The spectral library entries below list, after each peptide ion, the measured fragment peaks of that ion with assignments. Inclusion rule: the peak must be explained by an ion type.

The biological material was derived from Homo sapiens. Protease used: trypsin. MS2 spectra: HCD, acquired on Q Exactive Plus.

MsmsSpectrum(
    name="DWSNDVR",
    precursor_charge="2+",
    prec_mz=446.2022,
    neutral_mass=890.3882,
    mz=np.array([112.09, 158.09, 159.09, 175.12, 202.08, 215.10, 257.16, 274.12, 274.19, 284.10, 299.10, 302.11, 317.11, 380.17, 389.21, 416.18, 486.23, 503.26, 572.28, 573.26, 590.29]),
    intensity=np.array([1, 3, 11, 20, 2, 1, 5, 71, 100, 15, 1, 10, 9, 1, 5, 1, 2, 11, 3, 8, 94]),
    label=["Imm-R-NH3", "y(1)-NH3", "Imm-W", "y(1)", "int SN", "int DV", "y(2)-NH3", "a(2)", "y(2)", "b(2)-H2O", "int SND-H2O", "b(2)", "int SND", "y(6)-NH3^2+", "y(3)", "int SNDV", "y(4)-NH3", "y(4)", "y(5)-H2O", "y(5)-NH3", "y(5)"]
)
Match probability: 99%

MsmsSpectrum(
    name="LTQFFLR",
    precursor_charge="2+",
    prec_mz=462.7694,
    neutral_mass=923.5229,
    mz=np.array([101.07, 120.08, 158.09, 175.12, 187.14, 197.13, 215.14, 230.11, 233.16, 261.16, 271.18, 276.13, 288.20, 295.14, 325.19, 418.24, 423.20, 435.27, 565.31, 582.34, 693.37, 710.40, 811.44]),
    intensity=np.array([30, 65, 11, 72, 94, 19, 27, 14, 8, 6, 16, 5, 26, 8, 7, 10, 6, 47, 7, 97, 31, 100, 60]),
    label=["Imm-Q", "Imm-F", "y(1)-NH3", "y(1)", "a(2)", "b(2)-H2O", "b(2)", "int TQ", "int FL-CO", "int FL", "y(2)-NH3", "int QF", "y(2)", "int FF", "b(3)-H2O", "y(3)-NH3", "int QFF", "y(3)", "y(4)-NH3", "y(4)", "y(5)-NH3", "y(5)", "y(6)"]
)
Match probability: 99%

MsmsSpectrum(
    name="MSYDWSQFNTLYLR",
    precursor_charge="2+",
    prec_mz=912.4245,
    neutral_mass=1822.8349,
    mz=np.array([101.07, 104.05, 120.08, 136.08, 159.09, 175.12, 187.14, 191.08, 197.13, 201.07, 215.14, 216.10, 219.08, 223.11, 251.10, 274.12, 279.10, 288.20, 302.11, 364.13, 366.13, 382.14, 451.27, 497.17, 552.21, 564.35, 665.40, 762.41, 779.44, 926.51, 1037.54, 1054.57, 1124.58, 1141.60, 1327.68, 1442.71]),
    intensity=np.array([9, 17, 23, 69, 44, 32, 5, 23, 8, 7, 5, 8, 29, 10, 10, 12, 13, 19, 13, 16, 26, 5, 31, 25, 5, 14, 16, 5, 33, 56, 8, 43, 10, 100, 34, 21]),
    label=["Imm-Q", "Imm-M", "Imm-F", "Imm-Y", "Imm-W", "y(1)", "int TL-CO", "a(2)", "int TL-H2O", "b(2)-H2O", "int TL", "int SQ", "b(2)", "int SY-CO", "int SY", "int WS", "int YD", "y(2)", "int DW", "b(3)-H2O", "int SYD", "b(3)", "y(3)", "b(4)", "int SYDW", "y(4)", "y(5)", "y(6)-NH3", "y(6)", "y(7)", "y(8)-NH3", "y(8)", "y(9)-NH3", "y(9)", "y(10)", "y(11)"]
)
Match probability: 99%

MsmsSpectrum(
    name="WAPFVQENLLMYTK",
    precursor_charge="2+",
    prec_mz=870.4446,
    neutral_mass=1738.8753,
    mz=np.array([101.07, 102.06, 120.08, 129.10, 130.09, 136.08, 147.11, 159.09, 230.13, 248.16, 258.12, 344.20, 411.22, 472.26, 542.26, 655.35, 741.89, 742.39, 882.48, 1011.51, 1122.55, 1139.57, 1238.65, 1385.71, 1482.77]),
    intensity=np.array([23, 16, 100, 55, 35, 54, 61, 33, 41, 47, 32, 50, 51, 21, 52, 31, 26, 29, 26, 44, 28, 59, 64, 28, 20]),
    label=["Imm-Q", "Imm-E", "Imm-F", "y(1)-H2O", "y(1)-NH3", "Imm-Y", "y(1)", "Imm-W", "a(2)", "y(2)", "b(2)", "int PFV", "y(3)", "int PFVQ", "y(4)", "y(5)", "y(12)^2+", "y(12)^2+ isotope", "y(7)", "y(8)", "y(9)-NH3", "y(9)", "y(10)", "y(11)", "y(12)"]
)
Match probability: 99%